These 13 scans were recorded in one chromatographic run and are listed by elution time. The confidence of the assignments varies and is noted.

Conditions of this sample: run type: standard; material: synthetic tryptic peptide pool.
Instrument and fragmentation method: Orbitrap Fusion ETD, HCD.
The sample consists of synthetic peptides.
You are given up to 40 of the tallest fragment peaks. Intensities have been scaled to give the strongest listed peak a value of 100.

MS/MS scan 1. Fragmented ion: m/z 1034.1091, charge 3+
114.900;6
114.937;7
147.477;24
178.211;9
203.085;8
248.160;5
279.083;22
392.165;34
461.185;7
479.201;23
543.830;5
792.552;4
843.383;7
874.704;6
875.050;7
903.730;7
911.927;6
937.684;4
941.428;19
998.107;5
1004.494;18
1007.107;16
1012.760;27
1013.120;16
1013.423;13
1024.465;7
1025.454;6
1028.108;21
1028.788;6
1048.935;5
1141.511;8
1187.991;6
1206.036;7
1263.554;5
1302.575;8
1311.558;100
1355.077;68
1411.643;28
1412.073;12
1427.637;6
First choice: MM[Oxidation]LSPDQAADSDHPSSAHSDPESLGGTDTK
Certainty: toss-up
Close rivals: M[Oxidation]MLSPDQAADSDHPSSAHSDPESLGGTDTK (long shot)
The peaks do not settle the modification site.
Annotated peaks, taking the likeliest candidate: y2 = 248.160, y10 = 1004.494, y17++ = 843.383, y18++ = 911.927, y23++ = 1141.511, y26++ = 1311.558, y27++ = 1355.077, y27+++ = 903.730, y28++ = 1411.643, y28+++ = 941.428, b2 = 279.083, b3 = 392.165, b4 = 479.201, b20++ = 1048.935, y26-H2O++ = 1302.575, b4-H2O = 461.185, parent-H2O+++ = 1028.108

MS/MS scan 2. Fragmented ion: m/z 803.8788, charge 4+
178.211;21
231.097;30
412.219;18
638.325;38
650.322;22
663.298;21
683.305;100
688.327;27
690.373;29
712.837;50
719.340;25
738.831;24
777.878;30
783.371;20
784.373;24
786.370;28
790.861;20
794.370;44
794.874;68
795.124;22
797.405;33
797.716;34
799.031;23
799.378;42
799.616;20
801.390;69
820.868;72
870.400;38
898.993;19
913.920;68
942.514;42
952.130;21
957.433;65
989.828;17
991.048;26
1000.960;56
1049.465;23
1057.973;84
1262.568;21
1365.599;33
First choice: QTHTAVYPSLNSSSVFQPNPDNHSVNDEK
Certainty: very likely
Bond coverage: 9 of 28
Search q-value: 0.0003
Order not shown by the fragments: Q1-V6, P8-L10, F16-Q17, P18-K29
Annotated peaks: y12 = 1365.599, y12++ = 683.305, y14++ = 820.868, y15++ = 870.400, y16++ = 913.920, y17++ = 957.433, y18++ = 1000.960, y19++ = 1057.973, b6 = 638.325, b7 = 801.390, b12++ = 650.322, y19-NH3++ = 1049.465, b7-H2O = 783.371, b15-H2O++ = 777.878, parent-H2O++++ = 799.378, parent-NH3++++ = 799.616, int(PSLN) = 412.219

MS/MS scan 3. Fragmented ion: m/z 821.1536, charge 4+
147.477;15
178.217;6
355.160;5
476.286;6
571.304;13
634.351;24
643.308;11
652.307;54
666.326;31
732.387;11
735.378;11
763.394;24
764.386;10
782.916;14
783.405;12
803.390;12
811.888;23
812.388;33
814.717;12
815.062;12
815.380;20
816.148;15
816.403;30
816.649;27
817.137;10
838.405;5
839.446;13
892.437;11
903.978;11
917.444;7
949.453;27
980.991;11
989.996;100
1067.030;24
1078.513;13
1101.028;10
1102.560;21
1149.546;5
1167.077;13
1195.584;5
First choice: HYLSEELRLPPQTLEGDPGAEGEEGTTTVR
Certainty: very likely
Bond coverage: 13 of 29
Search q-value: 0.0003
Order not shown by the fragments: H1-L9, P10-Q12, G16-D17, P18-G19, G25-T26, T27-R30
Annotated peaks: y4 = 476.286, y6 = 634.351, y7 = 763.394, y8 = 892.437, y9 = 949.453, y10 = 1078.513, y11 = 1149.546, y13++ = 652.307, b9++ = 571.304, b12++ = 732.387, b13++ = 782.916, b14++ = 839.446, b15++ = 903.978, b17++ = 989.996, b19++ = 1067.030, b20++ = 1102.560, b20+++ = 735.378, b21++ = 1167.077, b22++ = 1195.584, y13-H2O++ = 643.308, b17-H2O++ = 980.991, parent-H2O++++ = 816.649, int(PGAE) = 355.160, y7 iso1 = 764.386, b13++ iso1 = 783.405

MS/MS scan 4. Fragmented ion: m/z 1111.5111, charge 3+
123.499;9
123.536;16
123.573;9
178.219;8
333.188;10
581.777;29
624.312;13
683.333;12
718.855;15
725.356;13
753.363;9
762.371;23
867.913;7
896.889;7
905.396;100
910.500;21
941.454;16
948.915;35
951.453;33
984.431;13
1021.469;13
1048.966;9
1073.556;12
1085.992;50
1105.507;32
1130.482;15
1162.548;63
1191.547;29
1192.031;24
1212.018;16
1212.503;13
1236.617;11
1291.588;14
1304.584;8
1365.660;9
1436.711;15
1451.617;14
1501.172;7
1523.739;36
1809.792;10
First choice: VPTERDLVYYEASPNFC[Carbamidomethyl]EPNPETGSFGTR
Certainty: near certain
Bond coverage: 14 of 28
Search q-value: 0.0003
Order not shown by the fragments: V1-V8, P14-N15, P19-N20, P21-E22, G24-F26, G27-R29
Annotated peaks: y3 = 333.188, y6 = 624.312, y7 = 725.356, y9 = 951.453, y11 = 1162.548, y11++ = 581.777, y12 = 1291.588, y13 = 1451.617, y16 = 1809.792, y16++ = 905.396, y17++ = 948.915, y18++ = 984.431, y20++ = 1130.482, y21++ = 1212.018, b8 = 910.500, b9 = 1073.556, b10 = 1236.617, b11 = 1365.660, b11++ = 683.333, b12 = 1436.711, b12++ = 718.855, b13 = 1523.739, b13++ = 762.371, b15++ = 867.913, b16++ = 941.454, b17++ = 1021.469, b18++ = 1085.992, b20++ = 1191.547, b22++ = 1304.584, y16-NH3++ = 896.889, b13-H2O++ = 753.363, parent-H2O+++ = 1105.507, b20++ iso1 = 1192.031, y21++ iso1 = 1212.503

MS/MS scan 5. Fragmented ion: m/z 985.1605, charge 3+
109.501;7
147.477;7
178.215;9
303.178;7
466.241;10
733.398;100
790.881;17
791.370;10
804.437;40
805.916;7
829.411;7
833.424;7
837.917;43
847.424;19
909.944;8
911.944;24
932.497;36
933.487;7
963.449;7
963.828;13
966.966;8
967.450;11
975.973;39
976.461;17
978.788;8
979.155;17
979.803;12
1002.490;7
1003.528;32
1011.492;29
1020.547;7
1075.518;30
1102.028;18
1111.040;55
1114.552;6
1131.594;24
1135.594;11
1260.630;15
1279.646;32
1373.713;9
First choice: APGFLQLHGVDGSPGM[Oxidation]LEQAQAPGLYQR
Certainty: very likely
Bond coverage: 12 of 27
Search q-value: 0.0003
Order not shown by the fragments: A1-V10, G12-S13, P14-M16, P23-L25, Q27-R28
Annotated peaks: y2 = 303.178, y3 = 466.241, y6 = 733.398, y7 = 804.437, y8 = 932.497, y9 = 1003.528, y10 = 1131.594, y11 = 1260.630, y12 = 1373.713, y15++ = 837.917, y17++ = 909.944, y18++ = 967.450, b11 = 1135.594, b13 = 1279.646, b16++ = 790.881, b17++ = 847.424, b18++ = 911.944, b19++ = 975.973, b20++ = 1011.492, b21++ = 1075.518, b22++ = 1111.040, y10-NH3 = 1114.552, y15-CH4SO++ = 805.916, y15-NH3++ = 829.411, b19-H2O++ = 966.966, b20-H2O++ = 1002.490, b22-H2O++ = 1102.028, parent-CH4SO+++ = 963.828, parent-H2O+++ = 979.155, b16++ iso1 = 791.370, y8 iso1 = 933.487, b19++ iso1 = 976.461

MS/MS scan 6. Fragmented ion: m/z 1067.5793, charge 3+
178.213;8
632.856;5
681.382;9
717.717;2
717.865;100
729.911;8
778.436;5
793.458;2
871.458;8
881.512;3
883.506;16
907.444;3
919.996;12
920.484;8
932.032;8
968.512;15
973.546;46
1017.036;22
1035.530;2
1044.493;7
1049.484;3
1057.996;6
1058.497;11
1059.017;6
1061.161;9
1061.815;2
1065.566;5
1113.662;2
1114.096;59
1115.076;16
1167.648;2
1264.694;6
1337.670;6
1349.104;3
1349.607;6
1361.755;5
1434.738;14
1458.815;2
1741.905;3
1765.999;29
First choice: PLTQLSHPVPPPPPPPLPPPVPC[Carbamidomethyl]APPM[Oxidation]LSR via the M+1 peak
Certainty: very likely
Bond coverage: 10 of 29
Order not shown by the fragments: P1-V9, P16-L17, P19-V21, P22-R30
Annotated peaks: y9 = 1044.493, y12 = 1337.670, y13 = 1434.738, y13++ = 717.865, y16 = 1741.905, y16++ = 871.458, y17++ = 919.996, y18++ = 968.512, y19++ = 1017.036, y20++ = 1065.566, y21++ = 1114.096, b9 = 973.546, b11 = 1167.648, b12 = 1264.694, b12++ = 632.856, b13 = 1361.755, b13++ = 681.382, b14 = 1458.815, b14++ = 729.911, b15++ = 778.436, b17 = 1765.999, b17++ = 883.506, b18++ = 932.032, y17++ iso1 = 920.484

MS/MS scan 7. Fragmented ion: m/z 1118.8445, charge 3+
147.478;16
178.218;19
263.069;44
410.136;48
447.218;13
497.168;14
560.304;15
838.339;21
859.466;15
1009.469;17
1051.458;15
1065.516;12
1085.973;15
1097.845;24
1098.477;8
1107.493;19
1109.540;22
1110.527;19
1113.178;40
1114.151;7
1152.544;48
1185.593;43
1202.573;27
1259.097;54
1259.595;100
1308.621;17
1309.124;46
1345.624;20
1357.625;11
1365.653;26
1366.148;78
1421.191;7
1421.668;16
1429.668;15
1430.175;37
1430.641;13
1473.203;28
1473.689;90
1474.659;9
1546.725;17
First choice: M[Oxidation]DFSQNVNVSSLSGHNYLC[Carbamidomethyl]PNDWLLNEGK
Certainty: very likely
Bond coverage: 13 of 28
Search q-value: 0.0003
Order not shown by the fragments: M1-D2, N8-V9, L12-L18, P20-D22, W23-L24, N26-K29
Annotated peaks: y4 = 447.218, y5 = 560.304, y7 = 859.466, y10 = 1185.593, y11 = 1345.624, y18++ = 1065.516, y20++ = 1152.544, y22++ = 1259.097, y23++ = 1308.621, y24++ = 1365.653, y25++ = 1429.668, y26++ = 1473.203, y27++ = 1546.725, b2 = 263.069, b3 = 410.136, b4 = 497.168, b7 = 838.339, b9 = 1051.458, y25-NH3++ = 1421.191, parent-NH3+++ = 1113.178, y22++ iso1 = 1259.595, y23++ iso1 = 1309.124, y24++ iso1 = 1366.148, y25++ iso1 = 1430.175, y26++ iso1 = 1473.689

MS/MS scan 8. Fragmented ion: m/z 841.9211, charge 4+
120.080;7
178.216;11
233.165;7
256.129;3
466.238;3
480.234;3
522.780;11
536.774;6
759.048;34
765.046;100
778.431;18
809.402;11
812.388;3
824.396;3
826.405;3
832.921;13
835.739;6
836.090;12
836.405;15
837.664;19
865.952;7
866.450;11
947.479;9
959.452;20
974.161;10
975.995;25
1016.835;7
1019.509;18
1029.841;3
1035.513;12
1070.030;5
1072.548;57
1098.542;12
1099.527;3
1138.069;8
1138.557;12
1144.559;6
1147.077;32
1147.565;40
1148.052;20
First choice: FLGELHDFIPGTSGYLAYHVQNEINMSAIK
Certainty: very likely
Bond coverage: 12 of 29
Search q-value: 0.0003
Order not shown by the fragments: F1-L2, G3-D7, T12-S13, A17-V20, N22-K30
Annotated peaks: y9 = 1019.509, y10 = 1147.565, y14++ = 809.402, y15++ = 865.952, y16++ = 947.479, y17++ = 975.995, y19++ = 1070.030, y20++ = 1098.542, y21++ = 1147.077, y21+++ = 765.046, y28+++ = 1035.513, b7 = 812.388, b8 = 959.452, b8++ = 480.234, b9 = 1072.548, b9++ = 536.774, y21-H2O++ = 1138.069, y21-NH3++ = 1138.557, a2 = 233.165, parent-NH3++++ = 837.664, int(PGT) = 256.129, imm. F = 120.080, y15++ iso1 = 866.450

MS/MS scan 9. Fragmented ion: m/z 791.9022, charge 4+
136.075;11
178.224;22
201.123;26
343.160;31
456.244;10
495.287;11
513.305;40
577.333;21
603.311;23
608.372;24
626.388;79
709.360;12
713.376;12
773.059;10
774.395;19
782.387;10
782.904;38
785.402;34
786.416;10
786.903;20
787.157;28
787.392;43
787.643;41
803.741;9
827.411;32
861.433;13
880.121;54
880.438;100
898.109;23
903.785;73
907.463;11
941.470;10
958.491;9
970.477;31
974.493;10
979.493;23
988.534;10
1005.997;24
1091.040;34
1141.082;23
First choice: DLNLAGTAEVGLAGYFM[Oxidation]DHTVAFRDLPVR
Certainty: very likely
Bond coverage: 11 of 28
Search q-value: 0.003
Order not shown by the fragments: D1-L2, G6-T7, E9-V10, G11-L12, G14-F16, D18-R29
Annotated peaks: y12++ = 713.376, y13++ = 786.903, y16++ = 970.477, y17++ = 1005.997, y19++ = 1091.040, y21+++ = 803.741, y22+++ = 827.411, y24+++ = 880.121, y25+++ = 903.785, y26+++ = 941.470, y27+++ = 979.493, b3 = 343.160, b4 = 456.244, a2 = 201.123, parent-H2O++++ = 787.392, parent-NH3++++ = 787.643, imm. Y = 136.075

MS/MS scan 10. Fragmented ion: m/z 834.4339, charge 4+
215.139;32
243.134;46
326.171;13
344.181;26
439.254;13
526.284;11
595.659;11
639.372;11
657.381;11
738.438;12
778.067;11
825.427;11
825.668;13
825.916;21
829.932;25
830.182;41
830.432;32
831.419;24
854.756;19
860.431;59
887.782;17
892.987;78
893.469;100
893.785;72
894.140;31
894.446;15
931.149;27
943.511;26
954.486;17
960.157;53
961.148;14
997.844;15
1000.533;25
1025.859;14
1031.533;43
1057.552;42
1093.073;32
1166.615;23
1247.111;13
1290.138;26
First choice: LETLSLVSC[Carbamidomethyl]FANNTPLEHLDLSQNLLQHK
Certainty: very likely
Bond coverage: 13 of 28
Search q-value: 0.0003
Order not shown by the fragments: L1-E2, P15-K29
Annotated peaks: y15++ = 892.987, y15+++ = 595.659, y16++ = 943.511, y17++ = 1000.533, y18++ = 1057.552, y19++ = 1093.073, y20++ = 1166.615, y20+++ = 778.067, y21+++ = 831.419, y22++ = 1290.138, y22+++ = 860.431, y24+++ = 931.149, y25+++ = 960.157, y26+++ = 997.844, y27+++ = 1031.533, b2 = 243.134, b3 = 344.181, b6 = 657.381, b3-H2O = 326.171, b4-H2O = 439.254, b5-H2O = 526.284, b6-H2O = 639.372, b7-H2O = 738.438, a2 = 215.139, parent-H2O++++ = 829.932, parent-NH3++++ = 830.182, parent-NH3++++ iso1 = 830.432

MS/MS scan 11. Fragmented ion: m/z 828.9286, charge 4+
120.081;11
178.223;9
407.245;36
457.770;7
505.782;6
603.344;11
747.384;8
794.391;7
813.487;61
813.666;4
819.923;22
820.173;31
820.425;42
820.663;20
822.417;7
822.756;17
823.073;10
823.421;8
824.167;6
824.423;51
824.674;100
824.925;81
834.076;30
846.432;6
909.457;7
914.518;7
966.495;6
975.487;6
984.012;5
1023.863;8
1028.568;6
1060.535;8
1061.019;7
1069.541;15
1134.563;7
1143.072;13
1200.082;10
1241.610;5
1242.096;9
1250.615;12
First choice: QVLSDLQRDLDSHTLIMGDFNTPLSILDR
Certainty: toss-up
Annotated peaks: y5 = 603.344, y7 = 813.487, y7++ = 407.245, y8 = 914.518, y8++ = 457.770, y9 = 1028.568, b19++ = 1069.541, b20++ = 1143.072, b21++ = 1200.082, b22++ = 1250.615, b22+++ = 834.076, y9-H2O++ = 505.782, b16-NH3++ = 909.457, b19-H2O++ = 1060.535, b19-NH3++ = 1061.019, b20-NH3++ = 1134.563, b22-H2O++ = 1241.610, b22-NH3++ = 1242.096, parent-H2O++++ = 824.423, parent-NH3++++ = 824.674, imm. F = 120.081, parent-NH3++++ iso1 = 824.925

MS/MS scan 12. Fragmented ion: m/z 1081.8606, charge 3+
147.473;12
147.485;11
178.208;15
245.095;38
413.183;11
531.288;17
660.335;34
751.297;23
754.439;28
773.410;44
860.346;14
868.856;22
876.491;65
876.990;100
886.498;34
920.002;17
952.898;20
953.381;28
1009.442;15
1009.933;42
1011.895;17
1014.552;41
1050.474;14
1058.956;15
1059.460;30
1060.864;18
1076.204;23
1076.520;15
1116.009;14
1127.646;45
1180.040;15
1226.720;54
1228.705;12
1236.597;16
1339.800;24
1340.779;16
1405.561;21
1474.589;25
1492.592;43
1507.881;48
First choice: EHGPNTDPSGSYYSPM[Oxidation]PAIVLQILEENIR
Certainty: very likely
Bond coverage: 12 of 28
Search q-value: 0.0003
Order not shown by the fragments: E1-D7, P8-Y13, P15-M16, P17-A18, E26-R29
Annotated peaks: y4 = 531.288, y5 = 660.335, y6 = 773.410, y7 = 886.498, y8 = 1014.552, y9 = 1127.646, y10 = 1226.720, y11 = 1339.800, y13 = 1507.881, y13++ = 754.439, y15++ = 876.491, y16++ = 920.002, b7 = 751.297, b13 = 1405.561, b14 = 1492.592, b16++ = 868.856, b18++ = 952.898, b19++ = 1009.442, b20++ = 1058.956, b14-H2O = 1474.589, b16-NH3++ = 860.346, b20-NH3++ = 1050.474, parent-NH3+++ = 1076.204, int(PM[Oxidation]) = 245.095, int(PM[Oxidation]PA) = 413.183, y15++ iso1 = 876.990, b20++ iso1 = 1059.460

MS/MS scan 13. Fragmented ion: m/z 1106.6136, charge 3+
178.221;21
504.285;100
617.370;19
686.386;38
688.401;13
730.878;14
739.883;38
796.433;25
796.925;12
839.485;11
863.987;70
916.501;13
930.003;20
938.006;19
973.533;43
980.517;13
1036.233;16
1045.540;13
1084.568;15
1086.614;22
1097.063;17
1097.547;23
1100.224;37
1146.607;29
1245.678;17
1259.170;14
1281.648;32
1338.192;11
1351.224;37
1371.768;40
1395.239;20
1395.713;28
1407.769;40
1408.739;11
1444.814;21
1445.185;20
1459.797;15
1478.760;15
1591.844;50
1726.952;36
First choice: LLPHSSVLTWNTEIPGITLVTEDIALPLM[Oxidation]K
Certainty: very likely
Bond coverage: 12 of 29
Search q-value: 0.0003
Order not shown by the fragments: L1-E13, P15-I17, P27-K30
Annotated peaks: y4 = 504.285, y5 = 617.370, y6 = 688.401, y8 = 916.501, y9 = 1045.540, y10 = 1146.607, y11 = 1245.678, y13 = 1459.797, y16 = 1726.952, y16++ = 863.987, b13 = 1478.760, b13++ = 739.883, b14 = 1591.844, b14++ = 796.433, b17++ = 930.003, b18++ = 980.517, b20++ = 1086.614, b23++ = 1259.170, b25++ = 1351.224, b26++ = 1407.769, b13-H2O++ = 730.878, b14++ iso1 = 796.925